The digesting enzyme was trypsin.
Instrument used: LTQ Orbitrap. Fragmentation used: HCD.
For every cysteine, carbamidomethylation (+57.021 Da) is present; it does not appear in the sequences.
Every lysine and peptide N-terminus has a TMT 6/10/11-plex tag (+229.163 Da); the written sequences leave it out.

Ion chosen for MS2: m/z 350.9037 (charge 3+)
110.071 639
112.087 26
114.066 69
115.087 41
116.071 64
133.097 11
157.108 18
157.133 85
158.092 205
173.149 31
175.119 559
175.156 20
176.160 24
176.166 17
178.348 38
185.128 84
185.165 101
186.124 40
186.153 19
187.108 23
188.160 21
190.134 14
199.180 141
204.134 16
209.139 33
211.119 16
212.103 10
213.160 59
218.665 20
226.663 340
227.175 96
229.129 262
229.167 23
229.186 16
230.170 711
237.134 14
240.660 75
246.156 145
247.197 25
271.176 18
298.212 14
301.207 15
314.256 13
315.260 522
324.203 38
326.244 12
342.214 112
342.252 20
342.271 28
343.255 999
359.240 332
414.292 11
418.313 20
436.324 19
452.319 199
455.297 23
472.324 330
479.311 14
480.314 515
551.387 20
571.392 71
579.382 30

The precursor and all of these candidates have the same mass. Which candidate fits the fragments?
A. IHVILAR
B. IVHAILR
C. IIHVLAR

A
b and y ions matched: 9 for A, 4 for B and 4 for C.

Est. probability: 99%
Peak annotations: 175.119: y(1); 246.156: y(2); 359.240: y(3); 472.324: y(4); 571.392: y(5); 343.255: b(1); 480.314: b(2); 240.660: b(2)++; 579.382: b(3); 157.108: y(1)-H2O; 158.092: y(1)-NH3; 229.129: y(2)-NH3; 342.214: y(3)-NH3; 455.297: y(4)-NH3; 315.260: a(1); 452.319: a(2); 551.387: a(3); 157.133: int LA-CO; 185.128: int LA; 185.165: int VI-CO; 199.180: int IL-CO; 209.139: int HV-CO; 213.160: int VI; 227.175: int IL; 237.134: int HV; 298.212: int ILA; 326.244: int VIL; 110.071: immonium H; 112.087: immonium R-NH3; 230.170: cleaved tag